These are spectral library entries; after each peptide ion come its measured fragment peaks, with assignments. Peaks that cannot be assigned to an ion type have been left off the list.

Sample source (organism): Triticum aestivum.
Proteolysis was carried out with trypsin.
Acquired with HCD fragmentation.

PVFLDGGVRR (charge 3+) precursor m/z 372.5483
```
112.087:87 [imm(R-17)];
120.081:705 [imm(F)];
169.134:800 [a2];
175.119:324 [y1];
197.129:160 [b2];
219.150:180 [VF-28 internal];
233.165:280 [FL-28 internal];
247.145:100 [VF internal];
261.160:50 [FL internal];
264.158:47 [y5-17^2];
272.670:999 [y5^2];
314.192:29 [y2-17];
330.184:84 [y6^2];
370.219:40 [GGVR internal];
376.187:24 [FLD internal];
386.726:206 [y7^2];
460.260:748 [y8^2];
470.286:26 [y4-17];
509.795:340 [y9^2];
527.305:131 [y5-17];
544.332:117 [y5];
641.344:46 [y6-18];
642.334:265 [y6-17];
659.359:122 [y6];
755.418:116 [y7-17];
772.449:58 [y7];
902.489:27 [y8-17]
```
Posterior probability: 0.99

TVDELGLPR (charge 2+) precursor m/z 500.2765
```
173.129:999 [a2];
175.119:96 [y1];
201.124:172 [b2];
245.078:68 [DE internal];
255.146:165 [y2-17];
272.172:81 [y2];
316.151:69 [b3];
415.182:43 [DELG internal];
442.277:230 [y4];
555.364:197 [y5];
684.404:198 [y6];
799.433:700 [y7];
898.504:28 [y8]
```
Posterior probability: 0.99